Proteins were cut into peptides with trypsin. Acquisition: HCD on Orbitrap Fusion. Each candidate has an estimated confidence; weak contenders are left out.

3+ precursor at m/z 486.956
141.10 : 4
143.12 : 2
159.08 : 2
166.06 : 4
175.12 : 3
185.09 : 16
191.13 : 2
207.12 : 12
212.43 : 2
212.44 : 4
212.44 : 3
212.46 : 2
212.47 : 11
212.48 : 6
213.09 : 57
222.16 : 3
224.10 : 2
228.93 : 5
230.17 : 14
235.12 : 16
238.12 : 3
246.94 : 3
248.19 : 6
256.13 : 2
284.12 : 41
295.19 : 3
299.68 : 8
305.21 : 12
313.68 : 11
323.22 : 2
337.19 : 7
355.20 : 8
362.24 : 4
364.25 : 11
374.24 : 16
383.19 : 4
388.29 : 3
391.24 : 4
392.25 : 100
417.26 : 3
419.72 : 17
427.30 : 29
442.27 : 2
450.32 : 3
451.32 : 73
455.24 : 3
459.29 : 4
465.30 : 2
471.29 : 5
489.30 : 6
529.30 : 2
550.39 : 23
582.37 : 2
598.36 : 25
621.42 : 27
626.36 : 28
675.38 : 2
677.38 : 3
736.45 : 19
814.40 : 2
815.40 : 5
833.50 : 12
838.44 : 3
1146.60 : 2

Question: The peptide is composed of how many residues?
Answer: Length: 8 residues.

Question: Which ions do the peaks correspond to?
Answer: 392.25 -> b1+, 451.32 -> y1+, 213.09 -> PD internal, 284.12 -> PDA internal, 626.36 -> b3+, 621.42 -> y3+, 598.36 -> a3+, 550.39 -> y2+, 736.45 -> y4+, 419.72 -> b5++, 235.12 -> PH internal, 185.09 -> PD-CO internal, 207.12 -> PH-CO internal, 305.21 -> tag ion, 833.50 -> y5+, 313.68 -> b3++, 364.25 -> a1+, 489.30 -> b2+, 471.29 -> b2-H2O+, 383.19 -> PDAV internal, 455.24 -> b6++, 417.26 -> y5++, 838.44 -> b5+

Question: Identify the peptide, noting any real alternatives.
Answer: (+304.21)-SPHPDAVK(+304.21)
Match probability: 0.99

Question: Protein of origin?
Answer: Rap1 GTPase-activating protein (Rap1gap, A0A8I5ZN32), residues 721 to 728.

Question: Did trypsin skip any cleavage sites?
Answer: None present.

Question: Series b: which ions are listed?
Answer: b1, b2, b3, b5 and b6.

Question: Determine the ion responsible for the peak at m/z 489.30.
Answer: The signal at m/z 489.30 is annotated b2+: the first 2 residues (SP), charge 1+.